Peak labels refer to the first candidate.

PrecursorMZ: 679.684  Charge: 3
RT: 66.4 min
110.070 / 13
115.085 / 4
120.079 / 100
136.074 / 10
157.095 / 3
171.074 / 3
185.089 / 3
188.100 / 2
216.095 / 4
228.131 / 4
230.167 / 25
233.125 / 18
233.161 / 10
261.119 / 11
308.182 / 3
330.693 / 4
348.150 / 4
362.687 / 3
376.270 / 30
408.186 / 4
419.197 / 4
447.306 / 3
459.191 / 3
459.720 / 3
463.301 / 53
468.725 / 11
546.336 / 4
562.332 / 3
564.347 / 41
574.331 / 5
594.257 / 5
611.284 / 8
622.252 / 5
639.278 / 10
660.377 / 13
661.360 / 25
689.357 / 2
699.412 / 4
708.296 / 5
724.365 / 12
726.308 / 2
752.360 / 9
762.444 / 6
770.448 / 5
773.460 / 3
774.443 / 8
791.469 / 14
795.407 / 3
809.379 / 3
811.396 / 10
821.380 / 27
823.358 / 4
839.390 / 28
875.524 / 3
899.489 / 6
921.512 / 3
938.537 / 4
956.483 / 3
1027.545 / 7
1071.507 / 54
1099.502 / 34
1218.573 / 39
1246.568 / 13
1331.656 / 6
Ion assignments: 376.270 y1 +K[TMT6plex], 463.301 y2 +S, 564.347 y3 +T, 791.469 y5 +IN, 938.537 y6 +F, 419.197 b3 +FDR, 639.278 b5 +GY, 752.360 b6 +I, 839.390 b7 +S, 468.725 b8++ +P, 1099.502 b9 +Y, 1246.568 b10 +F, 546.336 y3-H2O, 660.377 y4-H2O, 661.360 y4-NH3, 330.693 y4-H2O++, 773.460 y5-H2O, 774.443 y5-NH3, 921.512 y6-NH3, 459.191 b4-NH3, 622.252 b5-NH3, 821.380 b7-H2O, 459.720 b8-H2O++, 611.284 a5, 724.365 a6, 811.396 a7, 1071.507 a9, 1218.573 a10, 157.095 internal-SP-CO, 185.089 internal-SP, 188.100 internal-NT-CO, 216.095 internal-NT, 228.131 internal-IN, 233.125 internal-PY-CO, 261.119 internal-PY, 348.150 internal-SPY, 408.186 internal-PYF, 120.079 Imm-F, 136.074 Imm-Y, 230.167 whole tag
Likeliest peptide: FDRGYISPYFINTSK[TMT6plex]
Reliability: almost certain, 99%
Elemental formula: C93[13C]4H142N21[15N]O26; Calculated mass: 2036.0570 Da; Bond coverage: 10 of 14; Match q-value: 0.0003; Protein: 60 kDa heat shock protein, mitochondrial (Hspd1, P63038); Residues: 219-233; Order taken from the database: F1-R3, G4-Y5, I11-N12

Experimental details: Sample from Mus musculus. Digestion was done with trypsin. Acquired on Orbitrap Exploris 240 with HCD.